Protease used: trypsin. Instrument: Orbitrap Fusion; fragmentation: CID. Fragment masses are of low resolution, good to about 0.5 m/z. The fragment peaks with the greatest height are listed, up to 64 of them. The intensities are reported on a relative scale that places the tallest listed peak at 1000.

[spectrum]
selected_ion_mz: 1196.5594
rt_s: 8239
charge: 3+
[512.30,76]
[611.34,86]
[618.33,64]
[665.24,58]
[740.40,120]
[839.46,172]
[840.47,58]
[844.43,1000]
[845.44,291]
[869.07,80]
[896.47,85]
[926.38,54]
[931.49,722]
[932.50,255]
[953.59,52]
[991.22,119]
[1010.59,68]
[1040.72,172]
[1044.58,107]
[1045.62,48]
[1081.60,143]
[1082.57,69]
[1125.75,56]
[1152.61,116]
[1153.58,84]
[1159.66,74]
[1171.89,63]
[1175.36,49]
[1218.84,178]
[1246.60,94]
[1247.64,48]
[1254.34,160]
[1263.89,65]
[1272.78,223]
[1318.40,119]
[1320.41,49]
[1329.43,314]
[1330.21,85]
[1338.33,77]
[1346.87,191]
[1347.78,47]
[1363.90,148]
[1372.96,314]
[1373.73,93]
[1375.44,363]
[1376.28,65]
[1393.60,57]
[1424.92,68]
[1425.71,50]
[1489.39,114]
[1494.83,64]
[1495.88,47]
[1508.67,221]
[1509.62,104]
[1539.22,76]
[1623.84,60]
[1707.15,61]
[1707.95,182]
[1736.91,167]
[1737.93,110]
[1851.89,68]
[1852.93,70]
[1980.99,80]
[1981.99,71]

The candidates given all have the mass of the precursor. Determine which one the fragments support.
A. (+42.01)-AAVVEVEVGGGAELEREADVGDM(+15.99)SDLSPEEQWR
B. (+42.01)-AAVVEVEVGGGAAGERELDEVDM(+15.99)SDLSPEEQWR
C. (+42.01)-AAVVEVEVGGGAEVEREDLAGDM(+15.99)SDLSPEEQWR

Answer: B ((+42.01)-AAVVEVEVGGGAAGERELDEVDM(+15.99)SDLSPEEQWR). Number of matched b and y ions: 31 for A, 40 for B and 30 for C.

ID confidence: confident
Ion assignments: [(618.33, "y4+"), (844.43, "y6+"), (931.49, "y7+"), (1044.58, "y8+"), (1159.66, "y9+"), (1246.60, "y10+"), (1393.60, "y11+"), (1508.67, "y12+"), (1125.75, "y18++"), (1218.84, "y20++"), (1254.34, "y21++"), (1318.40, "y23++"), (1346.87, "y24++"), (1375.44, "y25++"), (1424.92, "y26++"), (1489.39, "y27++"), (512.30, "b5+"), (611.34, "b6+"), (740.40, "b7+"), (839.46, "b8+"), (896.47, "b9+"), (953.59, "b10+"), (1010.59, "b11+"), (1081.60, "b12+"), (1152.61, "b13+"), (1494.83, "b16+"), (1623.84, "b17+"), (1736.91, "b18+"), (1980.99, "b20+"), (991.22, "b20++"), (1040.72, "b21++"), (1272.78, "b25++"), (1329.43, "b26++"), (1372.96, "b27++"), (1363.90, "b27-H2O++"), (840.47, "b8+ M+1"), (845.44, "y6+ M+1"), (932.50, "y7+ M+1"), (1045.62, "y8+ M+1"), (1082.57, "b12+ M+1"), (1153.58, "b13+ M+1"), (1247.64, "y10+ M+1"), (1495.88, "b16+ M+1"), (1509.62, "y12+ M+1"), (1981.99, "b20+ M+1")]